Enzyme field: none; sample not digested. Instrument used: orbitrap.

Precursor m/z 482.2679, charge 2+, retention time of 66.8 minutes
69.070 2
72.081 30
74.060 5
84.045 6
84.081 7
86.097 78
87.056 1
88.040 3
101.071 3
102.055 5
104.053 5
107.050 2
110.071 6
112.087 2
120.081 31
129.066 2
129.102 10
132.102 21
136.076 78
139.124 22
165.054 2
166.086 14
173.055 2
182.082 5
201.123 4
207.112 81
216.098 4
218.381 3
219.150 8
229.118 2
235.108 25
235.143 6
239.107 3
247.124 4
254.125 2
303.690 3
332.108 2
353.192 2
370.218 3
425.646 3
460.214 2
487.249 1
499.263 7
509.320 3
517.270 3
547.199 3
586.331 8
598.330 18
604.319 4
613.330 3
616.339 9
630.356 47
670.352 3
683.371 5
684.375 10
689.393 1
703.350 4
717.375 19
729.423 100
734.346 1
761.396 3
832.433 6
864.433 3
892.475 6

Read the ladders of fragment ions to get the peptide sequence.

The precursor at m/z 482.2679 with charge 2+ has a neutral mass of 962.521 Da.

Here is the y series, read from the C-terminus and starting from water plus a proton (19.018):
y1 132.102: +113.084 = L/I
y2 247.124: +115.022 = D
y ion 630.356: +383.232 = an unread stretch
y ion 729.423: +99.067 = V
y ion 892.475: +163.052 = Y
Last y -> MH+ (whole peptide): 71.05 = A

b series, reading in from the N-terminus, initial value a proton (1.007):
b2 235.108: +234.101 = a mass that would fit A + Y, or F + S, or H + P
b ion 604.319: +369.211 = an unread stretch
b ion 832.433: +228.114 = a mass that would fit D + L/I, or E + V
Delta (MH+ - H2O - last b): 113.08 = L/I

Joining the ladders at b 604.319 and y 630.356: 270.14 = a mass that would fit N + R
Joining the ladders at b 604.319 and y 247.124: 113.09 = L/I

That gives AYV{270.14}LDL; these steps do not settle the rest. L is written for L/I.

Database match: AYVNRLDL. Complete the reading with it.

The gap of 270.14 is NR, calculated 270.144.
Whole peptide: calculated 962.519 Da, measured 962.521.

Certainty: very high
Peak annotations: 729.423 y6, 207.112 a2, 136.076 imm. Y, 86.097 imm. L/I, 630.356 y5, 72.081 imm. V, 235.108 b2, 132.102 y1, 499.263 int NRLD, 832.433 b7, 892.475 y7, 247.124 y2, 604.319 b5, 613.330 y5-NH3, 88.040 imm. D, 370.218 int VNR, 112.087 imm. R-NH3, 229.118 y2-H2O, 87.056 imm. N